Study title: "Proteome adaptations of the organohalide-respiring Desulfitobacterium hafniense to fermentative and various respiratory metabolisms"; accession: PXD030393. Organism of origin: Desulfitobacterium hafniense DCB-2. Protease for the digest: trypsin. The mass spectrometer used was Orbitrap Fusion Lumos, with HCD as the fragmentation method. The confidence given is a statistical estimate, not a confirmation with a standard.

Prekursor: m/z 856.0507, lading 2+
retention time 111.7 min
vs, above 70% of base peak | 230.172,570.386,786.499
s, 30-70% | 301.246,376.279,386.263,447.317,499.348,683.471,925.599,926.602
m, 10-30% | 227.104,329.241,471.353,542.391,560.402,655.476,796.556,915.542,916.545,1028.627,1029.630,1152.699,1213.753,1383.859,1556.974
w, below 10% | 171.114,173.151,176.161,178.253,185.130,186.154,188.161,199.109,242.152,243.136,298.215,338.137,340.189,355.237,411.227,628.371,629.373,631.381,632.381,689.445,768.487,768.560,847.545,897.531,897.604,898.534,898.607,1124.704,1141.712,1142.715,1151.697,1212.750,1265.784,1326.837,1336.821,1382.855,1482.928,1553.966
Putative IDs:
  [+229.1629]-VGLAILEPEIAK[+229.1629]: 99%
Molecular formula: C74[13C]8H141N15[15N]2O21 | Precursor error: +10.0 ppm | Intensity explained: 81% | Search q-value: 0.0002 | Protein match: Corrinoid protein DSY3155 (DSY3155, Q24SP8) | Protein positions: 73-84 | Organism: Desulfitobacterium hafniense | Order taken from the database: none
Peak annotations: 376.279 is y_1, 447.317 is y_2, 560.402 is y_3, 689.445 is y_4, 786.499 is y_5, 915.542 is y_6, 1028.627 is y_7, 1141.712 is y_8, 1212.750 is y_9, 1382.855 is y_11, 329.241 is b_1, 386.263 is b_2, 499.348 is b_3, 570.386 is b_4, 683.471 is b_5, 796.556 is b_6, 925.599 is b_7, 1151.697 is b_9, 542.391 is y_3-H2O, 768.487 is y_5-H2O, 897.531 is y_6-H2O, 301.246 is a_1, 471.353 is a_3, 655.476 is a_5, 768.560 is a_6, 897.604 is a_7, 171.114 is GL internal, 185.130 is LA internal, 199.109 is EP-CO internal, 227.104 is EP internal, 242.152 is GLA internal, 243.136 is LE internal, 298.215 is LAI internal, 340.189 is LEP internal, 355.237 is GLAI internal, 411.227 is PEIA internal, 230.172 is cleaved tag, 916.545 is y_6+i, 1029.630 is y_7+i